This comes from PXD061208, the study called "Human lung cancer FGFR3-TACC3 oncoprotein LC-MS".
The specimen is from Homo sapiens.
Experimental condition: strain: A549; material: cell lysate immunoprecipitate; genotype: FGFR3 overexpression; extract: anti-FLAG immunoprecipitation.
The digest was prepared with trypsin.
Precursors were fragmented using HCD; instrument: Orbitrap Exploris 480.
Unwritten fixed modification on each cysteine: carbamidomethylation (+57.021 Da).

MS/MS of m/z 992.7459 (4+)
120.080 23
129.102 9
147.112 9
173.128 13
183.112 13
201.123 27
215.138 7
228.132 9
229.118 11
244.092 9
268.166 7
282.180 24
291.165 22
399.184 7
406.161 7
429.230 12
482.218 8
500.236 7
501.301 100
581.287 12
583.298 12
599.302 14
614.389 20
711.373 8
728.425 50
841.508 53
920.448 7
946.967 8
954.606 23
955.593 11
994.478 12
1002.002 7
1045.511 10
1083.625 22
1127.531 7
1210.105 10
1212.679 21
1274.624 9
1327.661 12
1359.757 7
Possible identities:
  VTVESTPDLEKQPNENGVSVQNENFEEIINLPIGSK | 90%
Theoretical neutral mass: 3966.9698 Da | Precursor mass error: -3.9 ppm | Share of listed intensity explained: 78% | Backbone bonds with an ion: 13 of 35 | From protein: Ensconsin (MAP7, Q14244) | Position in protein: 668-703 | Taxon: Homo sapiens | Order not fixed by the main ion series: V1-T2, V3-E4, S5-Q12, P13-N24, P32-I33, G34-S35
Labelled peaks:
147.11  y1
291.17  y3
501.30  y5
614.39  y6
728.43  y7
841.51  y8
954.61  y9
1083.63  y10
1212.68  y11
1359.76  y12
201.12  b2
429.23  b4
1327.66  b12
129.10  y1-18
183.11  b2-18
282.18  b3-18
599.30  b6-18
173.13  a2
228.13  internal-VQ
229.12  internal-VE
244.09  internal-NE
268.17  internal-PIG
406.16  internal-FEE
120.08  F immonium